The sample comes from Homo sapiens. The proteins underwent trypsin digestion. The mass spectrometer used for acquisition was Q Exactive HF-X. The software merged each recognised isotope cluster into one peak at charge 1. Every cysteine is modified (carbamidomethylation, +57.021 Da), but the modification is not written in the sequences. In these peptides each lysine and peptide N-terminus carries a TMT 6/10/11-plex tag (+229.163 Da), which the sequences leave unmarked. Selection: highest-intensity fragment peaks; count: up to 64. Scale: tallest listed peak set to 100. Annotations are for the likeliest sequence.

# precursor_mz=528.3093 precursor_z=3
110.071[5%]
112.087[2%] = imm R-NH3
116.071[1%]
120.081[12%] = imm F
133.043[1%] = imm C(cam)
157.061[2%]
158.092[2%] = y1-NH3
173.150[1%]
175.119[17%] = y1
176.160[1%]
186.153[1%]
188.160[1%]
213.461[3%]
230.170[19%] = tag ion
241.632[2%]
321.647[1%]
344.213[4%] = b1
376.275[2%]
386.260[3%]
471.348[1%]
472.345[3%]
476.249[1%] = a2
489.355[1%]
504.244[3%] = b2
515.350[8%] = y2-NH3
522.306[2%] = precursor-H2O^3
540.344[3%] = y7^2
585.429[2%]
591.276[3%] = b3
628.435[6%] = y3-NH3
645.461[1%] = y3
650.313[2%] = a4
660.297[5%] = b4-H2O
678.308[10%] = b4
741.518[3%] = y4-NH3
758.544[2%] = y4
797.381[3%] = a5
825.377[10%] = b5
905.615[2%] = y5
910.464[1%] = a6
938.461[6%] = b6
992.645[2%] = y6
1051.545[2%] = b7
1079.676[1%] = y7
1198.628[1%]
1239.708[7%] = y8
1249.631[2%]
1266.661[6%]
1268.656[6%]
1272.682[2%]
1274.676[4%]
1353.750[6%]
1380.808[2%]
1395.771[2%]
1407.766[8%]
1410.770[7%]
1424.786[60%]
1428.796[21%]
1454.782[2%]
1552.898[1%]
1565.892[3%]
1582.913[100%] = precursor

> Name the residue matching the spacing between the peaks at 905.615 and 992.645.
Measured gap 87.030 versus residue mass 87.032: a match to serine (S).

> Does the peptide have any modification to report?
None.

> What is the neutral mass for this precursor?
(m/z − 1.00728) × 3 = 1581.906 Da.

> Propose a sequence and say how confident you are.
NCSSFLIKR 99%

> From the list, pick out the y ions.
y1, y3, y4, y5, y6, y7 and y8.

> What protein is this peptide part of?
Large ribosomal subunit protein eL28 (RPL28, P46779), residues 12 to 20.

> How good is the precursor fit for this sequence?
Error -0.4 ppm vs. calculated m/z 528.3095.

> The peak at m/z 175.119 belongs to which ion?
Ion y1 is the peak at m/z 175.119: the last residue (R), charge 1+.